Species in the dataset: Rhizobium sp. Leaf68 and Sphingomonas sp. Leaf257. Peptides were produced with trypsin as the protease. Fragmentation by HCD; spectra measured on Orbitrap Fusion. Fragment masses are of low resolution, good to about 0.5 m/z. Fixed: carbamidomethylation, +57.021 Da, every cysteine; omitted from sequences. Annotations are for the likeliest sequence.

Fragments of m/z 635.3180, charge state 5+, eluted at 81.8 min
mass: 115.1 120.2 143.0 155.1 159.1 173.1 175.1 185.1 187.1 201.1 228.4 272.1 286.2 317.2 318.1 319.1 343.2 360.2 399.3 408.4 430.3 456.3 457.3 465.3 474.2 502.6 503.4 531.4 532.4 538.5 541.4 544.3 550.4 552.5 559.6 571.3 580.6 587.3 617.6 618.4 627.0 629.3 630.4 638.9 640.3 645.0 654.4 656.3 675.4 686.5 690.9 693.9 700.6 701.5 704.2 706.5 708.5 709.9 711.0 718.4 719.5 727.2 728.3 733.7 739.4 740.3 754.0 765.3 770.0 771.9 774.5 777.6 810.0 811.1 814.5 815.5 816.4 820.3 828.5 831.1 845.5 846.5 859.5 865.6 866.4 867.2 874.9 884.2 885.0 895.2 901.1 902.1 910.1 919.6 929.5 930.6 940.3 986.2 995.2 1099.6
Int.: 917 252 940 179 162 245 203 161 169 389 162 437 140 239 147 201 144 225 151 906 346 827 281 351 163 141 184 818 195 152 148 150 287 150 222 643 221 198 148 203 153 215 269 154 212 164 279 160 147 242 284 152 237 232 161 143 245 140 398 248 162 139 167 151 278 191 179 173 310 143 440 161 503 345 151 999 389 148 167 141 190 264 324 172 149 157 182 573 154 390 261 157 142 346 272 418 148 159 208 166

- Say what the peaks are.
  y1 (175.1), y3 (319.1), y4 (456.3), y5 (571.3), y6 (718.4), y7 (815.5), y7++ (408.4), y8 (929.5), y8++ (465.3), y10 (1099.6), y10++ (550.4), b2 (143.0), b3 (272.1), b4 (343.2), b13++ (675.4), b16++ (845.5), b21+++ (711.0), a2 (115.1), imm F (120.2), y4 13C (457.3), y7 13C (816.4)

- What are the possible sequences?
  - AAEAAGMELIVHRNPEAEALGINPFDHGSR (confidence 99%)

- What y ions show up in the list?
  y1, y3, y4, y5, y6, y7, y8 and y10.